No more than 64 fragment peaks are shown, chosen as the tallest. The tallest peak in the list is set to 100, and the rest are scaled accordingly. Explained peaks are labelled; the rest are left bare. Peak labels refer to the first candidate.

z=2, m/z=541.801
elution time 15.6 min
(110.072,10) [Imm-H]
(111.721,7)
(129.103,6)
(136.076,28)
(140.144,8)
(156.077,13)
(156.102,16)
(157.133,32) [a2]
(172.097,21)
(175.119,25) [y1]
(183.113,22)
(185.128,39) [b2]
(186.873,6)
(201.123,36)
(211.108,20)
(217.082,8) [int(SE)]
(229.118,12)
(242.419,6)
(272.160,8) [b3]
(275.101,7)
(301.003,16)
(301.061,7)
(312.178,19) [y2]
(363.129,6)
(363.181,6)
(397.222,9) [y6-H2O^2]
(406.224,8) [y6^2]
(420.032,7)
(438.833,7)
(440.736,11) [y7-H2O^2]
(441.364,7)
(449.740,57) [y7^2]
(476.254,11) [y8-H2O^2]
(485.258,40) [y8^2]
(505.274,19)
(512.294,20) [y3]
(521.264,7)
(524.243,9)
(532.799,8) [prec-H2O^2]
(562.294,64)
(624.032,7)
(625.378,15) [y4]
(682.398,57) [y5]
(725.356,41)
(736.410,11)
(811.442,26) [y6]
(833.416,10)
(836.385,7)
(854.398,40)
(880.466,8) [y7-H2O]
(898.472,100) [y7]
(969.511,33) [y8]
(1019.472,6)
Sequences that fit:
1. IASEGLK(lac)HR (fairly confident, 90%)
Calculated mass: 1081.5880 Da
Cleavages seen: 8 of 8
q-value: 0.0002
Neutral mass: 1081.587 Da
Residues whose order the peaks leave open: none

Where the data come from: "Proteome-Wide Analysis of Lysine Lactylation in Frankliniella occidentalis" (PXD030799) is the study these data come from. This sample is of Frankliniella sp. BIOUG14947-G11 origin. Recorded for this sample: material: whole insect; extract: anti-lactyllysine immunoaffinity enrichment. The sample was digested using trypsin. MS instrument: Q Exactive HF | fragmentation: HCD.